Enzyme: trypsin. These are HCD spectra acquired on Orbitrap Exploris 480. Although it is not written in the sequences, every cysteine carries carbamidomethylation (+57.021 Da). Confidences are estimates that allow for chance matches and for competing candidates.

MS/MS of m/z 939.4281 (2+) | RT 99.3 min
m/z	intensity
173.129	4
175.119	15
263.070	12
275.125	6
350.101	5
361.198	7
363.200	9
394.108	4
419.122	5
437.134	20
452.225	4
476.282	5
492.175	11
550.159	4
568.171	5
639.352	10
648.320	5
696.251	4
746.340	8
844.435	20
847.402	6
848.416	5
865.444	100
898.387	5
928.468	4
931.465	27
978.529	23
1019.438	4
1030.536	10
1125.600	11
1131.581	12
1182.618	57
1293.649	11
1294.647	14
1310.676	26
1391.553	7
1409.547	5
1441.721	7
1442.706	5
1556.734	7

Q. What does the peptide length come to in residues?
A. Residues: 16.

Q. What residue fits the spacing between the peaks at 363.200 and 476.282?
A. Between the peaks lies a gap of 113.082, matching leucine or isoleucine (L/I), for which the residue mass is 113.084.

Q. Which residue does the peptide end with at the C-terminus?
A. That is arginine (R).

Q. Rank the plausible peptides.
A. SSM(ox)DMQGFIPEYLSTR, probability 99%

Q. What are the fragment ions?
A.
  175.119 y1 +R
  363.200 y3 +ST
  476.282 y4 +L
  639.352 y5 +Y
  865.444 y7 +PE
  978.529 y8 +I
  1125.600 y9 +F
  1182.618 y10 +G
  1310.676 y11 +Q
  1441.721 y12 +M
  1556.734 y13 +D
  437.134 b4
  568.171 b5 +M
  848.416 y7-17
  1293.649 y11-17
  419.122 b4-18
  550.159 b5-18
  263.070 int. M(ox)D
  350.101 int. SM(ox)D
  1294.647 y11-17 iso1

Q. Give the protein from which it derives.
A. Sex-specific storage-protein 1 (SP1, P09179), residues 573 to 588 (other genes whose proteins hold it: 1).